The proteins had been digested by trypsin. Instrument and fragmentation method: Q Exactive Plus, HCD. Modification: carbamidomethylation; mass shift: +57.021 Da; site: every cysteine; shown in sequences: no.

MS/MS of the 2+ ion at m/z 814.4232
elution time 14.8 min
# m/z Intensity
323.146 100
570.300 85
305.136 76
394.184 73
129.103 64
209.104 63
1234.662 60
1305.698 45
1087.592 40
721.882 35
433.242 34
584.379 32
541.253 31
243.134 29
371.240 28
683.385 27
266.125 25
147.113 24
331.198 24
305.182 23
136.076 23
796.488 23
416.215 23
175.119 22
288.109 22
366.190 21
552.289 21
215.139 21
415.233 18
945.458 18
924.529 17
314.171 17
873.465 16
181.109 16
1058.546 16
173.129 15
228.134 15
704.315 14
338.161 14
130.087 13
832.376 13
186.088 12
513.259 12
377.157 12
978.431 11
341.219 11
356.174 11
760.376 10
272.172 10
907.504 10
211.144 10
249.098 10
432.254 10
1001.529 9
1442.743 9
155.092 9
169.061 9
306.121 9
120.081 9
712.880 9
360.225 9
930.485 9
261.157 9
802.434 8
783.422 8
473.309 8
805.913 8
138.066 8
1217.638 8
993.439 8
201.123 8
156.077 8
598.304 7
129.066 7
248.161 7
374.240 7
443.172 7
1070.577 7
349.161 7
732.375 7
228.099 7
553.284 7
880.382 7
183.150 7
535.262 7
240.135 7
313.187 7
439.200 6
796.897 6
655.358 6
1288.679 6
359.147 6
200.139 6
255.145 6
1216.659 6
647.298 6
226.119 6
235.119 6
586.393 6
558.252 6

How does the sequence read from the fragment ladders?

At charge 2+, a precursor m/z of 814.4232 gives a neutral mass of 1626.832 Da.

y series, read from the C-terminus, starting from water plus a proton (19.018):
y1 147.113: +128.095 = K
y2 248.161: +101.048 = T
y3 305.182: +57.021 = G
y4 433.242: +128.060 = Q
y5 570.300: +137.058 = H
y6 683.385: +113.085 = L/I
y8 924.529: +241.144 = maybe L/I + Q; order not shown
y9 1087.592: +163.063 = Y
y10 1234.662: +147.070 = F
y11 1305.698: +71.036 = A
Remainder from the last y ion to MH+: 322.14 = an unassigned stretch

The b series goes from the N-terminus, and its starting value is a proton (1.007):
b2 186.088: +185.081 = maybe A + N, or G + Q; order not shown
b3 323.146: +137.058 = H
b4 394.184: +71.038 = A
b5 541.253: +147.069 = F
b6 704.315: +163.062 = Y
b7 832.376: +128.061 = Q
b8 945.458: +113.082 = L/I
b9 1058.546: +113.088 = L/I

The steps fix [185.081]HAFYQLLHQGTK, where a mass stands for residues that they leave open. Mass does not tell L from I, so L stands for either.

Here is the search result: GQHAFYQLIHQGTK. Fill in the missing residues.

185.081 Da is GQ, whose residues add up to 185.080.
Total: 1626.827 Da calculated, 1626.832 Da from the precursor.

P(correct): 99%
Assignments:
* 120.081 = Imm-F
* 129.103 = y1-H2O
* 130.087 = y1-NH3
* 136.076 = Imm-Y
* 147.113 = y1
* 169.061 = b2-NH3
* 181.109 = HA-CO internal
* 186.088 = b2
* 209.104 = HA internal
* 248.161 = y2
* 266.125 = QH internal
* 305.136 = b3-H2O
* 305.182 = y3
* 306.121 = b3-NH3
* 323.146 = b3
* 356.174 = HAF internal
* 366.190 = a4
* 377.157 = b4-NH3
* 394.184 = b4
* 415.233 = y4-H2O
* 416.215 = y4-NH3
* 433.242 = y4
* 439.200 = FYQ internal
* 513.259 = a5
* 541.253 = b5
* 552.289 = y5-H2O
* 570.300 = y5
* 598.304 = b10^2+
* 683.385 = y6
* 704.315 = b6
* 712.880 = y12-H2O^2+
* 721.882 = y12^2+
* 805.913 = p-NH3^2+
* 832.376 = b7
* 907.504 = y8-NH3
* 924.529 = y8
* 945.458 = b8
* 1058.546 = b9
* 1087.592 = y9
* 1216.659 = y10-H2O
* 1217.638 = y10-NH3
* 1234.662 = y10
* 1288.679 = y11-NH3
* 1305.698 = y11